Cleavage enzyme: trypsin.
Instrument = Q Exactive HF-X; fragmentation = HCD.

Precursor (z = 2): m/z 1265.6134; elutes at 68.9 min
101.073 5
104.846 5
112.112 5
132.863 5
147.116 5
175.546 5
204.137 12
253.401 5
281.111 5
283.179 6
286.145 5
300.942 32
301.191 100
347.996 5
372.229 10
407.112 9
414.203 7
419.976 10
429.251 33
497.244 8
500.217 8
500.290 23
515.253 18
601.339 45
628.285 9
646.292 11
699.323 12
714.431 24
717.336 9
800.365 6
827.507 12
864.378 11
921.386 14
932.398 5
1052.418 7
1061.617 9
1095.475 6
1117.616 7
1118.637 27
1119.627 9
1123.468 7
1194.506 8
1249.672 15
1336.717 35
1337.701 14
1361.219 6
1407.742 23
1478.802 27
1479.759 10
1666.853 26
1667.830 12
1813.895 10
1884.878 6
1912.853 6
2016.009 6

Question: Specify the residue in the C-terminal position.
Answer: Lysine, i.e. K.

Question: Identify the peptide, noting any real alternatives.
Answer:
1. ADVQTMAM(ox)GMAASMGSFLLTAGAPGK: firm

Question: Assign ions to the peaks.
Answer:
y3	301.19
y7	601.34
y14	1336.72
y5	429.25
y12	1118.64
y16	1478.80
y18	1666.85
y8	714.43
y15	1407.74
y6	500.29
b5	515.25
y13	1249.67
b9	921.39
b7-H2O	699.32
y9	827.51
y2	204.14
b6	646.29
b8	864.38
y19	1813.90
y4	372.23
b6-H2O	628.29
y11	1061.62
b7	717.34
b12	1194.51
b5-H2O	497.24
b10	1052.42
b4	414.20
b11	1123.47
y21	2016.01
b19-NH3	1912.85
a11	1095.48
y3-H2O	283.18
b3	286.15
Q immonium	101.07
y1	147.12

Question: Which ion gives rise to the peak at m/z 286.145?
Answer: m/z 286.145 is labelled b3, which refers to the first 3 residues (ADV), charge 1+.

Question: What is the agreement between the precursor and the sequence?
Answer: Taking 1265.5941 as the calculated m/z, the error equals +15.3 ppm.

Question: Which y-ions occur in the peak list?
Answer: y1, y2, y3, y4, y5, y6, y7, y8, y9, y11, y12, y13, y14, y15, y16, y18, y19 and y21.

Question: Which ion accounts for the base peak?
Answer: m/z 301.191: y3, the last 3 residues (PGK), charge 1+.